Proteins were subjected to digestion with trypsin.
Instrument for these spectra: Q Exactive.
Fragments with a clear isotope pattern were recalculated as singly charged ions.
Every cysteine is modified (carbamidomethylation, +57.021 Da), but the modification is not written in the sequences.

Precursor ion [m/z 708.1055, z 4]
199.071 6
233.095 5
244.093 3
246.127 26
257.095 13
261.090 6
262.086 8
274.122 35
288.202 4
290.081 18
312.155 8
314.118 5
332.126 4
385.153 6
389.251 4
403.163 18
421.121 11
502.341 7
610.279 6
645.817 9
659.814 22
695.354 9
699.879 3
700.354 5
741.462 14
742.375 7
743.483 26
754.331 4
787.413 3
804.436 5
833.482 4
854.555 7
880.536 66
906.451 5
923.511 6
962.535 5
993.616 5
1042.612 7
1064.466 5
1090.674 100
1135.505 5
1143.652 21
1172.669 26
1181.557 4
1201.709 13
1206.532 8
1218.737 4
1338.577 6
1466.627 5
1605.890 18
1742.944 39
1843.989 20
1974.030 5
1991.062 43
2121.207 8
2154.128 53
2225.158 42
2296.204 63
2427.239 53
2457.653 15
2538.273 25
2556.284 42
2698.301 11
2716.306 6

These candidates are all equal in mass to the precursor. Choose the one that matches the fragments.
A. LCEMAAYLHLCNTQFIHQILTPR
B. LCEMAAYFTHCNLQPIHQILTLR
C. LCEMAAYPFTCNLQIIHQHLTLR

B, peptide LCEMAAYFTHCNLQPIHQILTLR. The b and y ion matches total 9 for A, 20 for B and 12 for C.

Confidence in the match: 99%
Ion assignments:
1090.674 y9
880.536 y7
2296.204 y19
2154.128 y17
2427.239 y20
1991.062 y16
2225.158 y18
2556.284 y21
1742.944 y14
274.122 b2
246.127 a2
743.483 y6
2538.273 y21-H2O
1843.989 y15
290.081 int. CE
403.163 b3
1605.890 y13
1201.709 y10-NH3
421.121 int. CEM
2698.301 y22-H2O
262.086 int. CE-CO
502.341 y4
2716.306 y22
261.090 int. EM
385.153 b3-H2O
233.095 int. EM-CO
314.118 int. EMA-H2O
1974.030 y16-NH3
993.616 y8
1218.737 y10
389.251 y3
332.126 int. EMA
288.202 y2